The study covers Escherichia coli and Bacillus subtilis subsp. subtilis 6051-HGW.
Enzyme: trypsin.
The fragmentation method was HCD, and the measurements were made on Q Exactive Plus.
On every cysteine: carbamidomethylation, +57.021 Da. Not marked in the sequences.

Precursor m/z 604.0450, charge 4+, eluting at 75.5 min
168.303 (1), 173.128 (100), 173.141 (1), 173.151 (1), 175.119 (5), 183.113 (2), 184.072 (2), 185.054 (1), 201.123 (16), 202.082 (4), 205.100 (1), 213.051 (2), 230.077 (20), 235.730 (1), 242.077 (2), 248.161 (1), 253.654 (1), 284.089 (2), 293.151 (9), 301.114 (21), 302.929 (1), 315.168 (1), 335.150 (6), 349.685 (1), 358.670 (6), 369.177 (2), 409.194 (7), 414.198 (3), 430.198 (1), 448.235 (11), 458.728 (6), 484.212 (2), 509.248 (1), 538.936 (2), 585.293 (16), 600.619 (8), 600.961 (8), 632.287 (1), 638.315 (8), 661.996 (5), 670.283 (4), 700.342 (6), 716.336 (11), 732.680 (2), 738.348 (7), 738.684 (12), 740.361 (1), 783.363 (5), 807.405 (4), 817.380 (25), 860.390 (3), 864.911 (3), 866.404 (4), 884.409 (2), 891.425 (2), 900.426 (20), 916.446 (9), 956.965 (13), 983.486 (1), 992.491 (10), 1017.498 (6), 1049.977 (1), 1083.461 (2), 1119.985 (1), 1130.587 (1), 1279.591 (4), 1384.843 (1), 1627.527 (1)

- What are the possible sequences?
  SINDAIADRPDDLTVTMHICR
P(correct): 0.99

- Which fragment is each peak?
  m/z 175.119: y1
m/z 335.150: y2
m/z 448.235: y3
m/z 585.293: y4
m/z 293.151: y4++
m/z 716.336: y5
m/z 358.670: y5++
m/z 817.380: y6
m/z 409.194: y6++
m/z 916.446: y7
m/z 458.728: y7++
m/z 1017.498: y8
m/z 509.248: y8++
m/z 1130.587: y9
m/z 807.405: y13++
m/z 864.911: y14++
m/z 900.426: y15++
m/z 600.619: y15+++
m/z 956.965: y16++
m/z 638.315: y16+++
m/z 992.491: y17++
m/z 661.996: y17+++
m/z 700.342: y18+++
m/z 738.348: y19+++
m/z 201.123: b2
m/z 315.168: b3
m/z 430.198: b4
m/z 983.486: b18++
m/z 891.425: y15-H2O++
m/z 183.113: b2-H2O
m/z 484.212: b5-NH3
m/z 783.363: b8-NH3
m/z 740.361: b14-H2O++
m/z 173.128: a2
m/z 202.082: internal-ND-CO
m/z 230.077: internal-ND
m/z 301.114: internal-NDA
m/z 414.198: internal-INDA
m/z 738.684: y19+++ 13C